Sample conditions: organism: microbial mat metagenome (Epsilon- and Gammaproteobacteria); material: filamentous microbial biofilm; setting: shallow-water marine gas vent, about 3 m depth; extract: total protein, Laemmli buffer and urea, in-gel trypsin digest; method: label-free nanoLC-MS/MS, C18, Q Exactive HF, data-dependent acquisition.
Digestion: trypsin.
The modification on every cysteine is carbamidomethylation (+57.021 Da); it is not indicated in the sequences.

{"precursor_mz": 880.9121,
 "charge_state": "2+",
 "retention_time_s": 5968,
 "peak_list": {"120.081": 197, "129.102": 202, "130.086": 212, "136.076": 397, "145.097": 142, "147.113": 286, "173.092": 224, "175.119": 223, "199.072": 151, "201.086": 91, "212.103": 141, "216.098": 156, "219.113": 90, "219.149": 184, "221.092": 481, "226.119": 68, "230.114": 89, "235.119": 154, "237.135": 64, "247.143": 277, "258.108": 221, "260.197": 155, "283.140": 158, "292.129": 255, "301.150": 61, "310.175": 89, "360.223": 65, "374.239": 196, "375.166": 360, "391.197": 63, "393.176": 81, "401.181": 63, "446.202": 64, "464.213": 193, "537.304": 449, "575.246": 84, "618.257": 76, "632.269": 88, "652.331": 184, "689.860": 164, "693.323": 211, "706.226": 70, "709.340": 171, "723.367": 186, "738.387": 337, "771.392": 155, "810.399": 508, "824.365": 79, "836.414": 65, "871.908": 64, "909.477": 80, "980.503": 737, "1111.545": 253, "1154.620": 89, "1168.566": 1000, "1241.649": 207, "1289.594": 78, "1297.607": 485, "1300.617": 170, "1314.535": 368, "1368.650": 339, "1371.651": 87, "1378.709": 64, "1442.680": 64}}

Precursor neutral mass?
(m/z − 1.00728) × 2 = 1759.810 Da.

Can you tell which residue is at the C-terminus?
It is lysine (K).

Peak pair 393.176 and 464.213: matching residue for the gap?
The spacing comes out at 71.037. That corresponds to alanine (A), residue mass 71.037.

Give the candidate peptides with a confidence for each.
YGATAEGMVASADYNIK
How sure: 98%

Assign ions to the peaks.
129.10 [y(1)-H2O] | 130.09 [y(1)-NH3] | 136.08 [immonium Y] | 145.10 [int(AT-CO)] | 147.11 [y(1)] | 173.09 [int(AT)] | 201.09 [int(AE)] | 212.10 [int(GAT-H2O)] | 221.09 [b(2)] | 230.11 [int(GAT)] | 258.11 [int(AEG)] | 260.20 [y(2)] | 292.13 [b(3)] | 301.15 [int(GATA)] | 374.24 [y(3)] | 375.17 [b(4)-H2O] | 391.20 [int(YNI)] | 393.18 [b(4)] | 446.20 [b(5)-H2O] | 464.21 [b(5)] | 537.30 [y(4)] | 575.25 [b(6)-H2O] | 632.27 [b(7)-H2O] | 652.33 [y(5)] | 723.37 [y(6)] | 810.40 [y(7)] | 871.91 [precursor-H2O++] | 980.50 [y(9)] | 1111.55 [y(10)] | 1168.57 [y(11)] | 1297.61 [y(12)] | 1368.65 [y(13)]

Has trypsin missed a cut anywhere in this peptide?
None.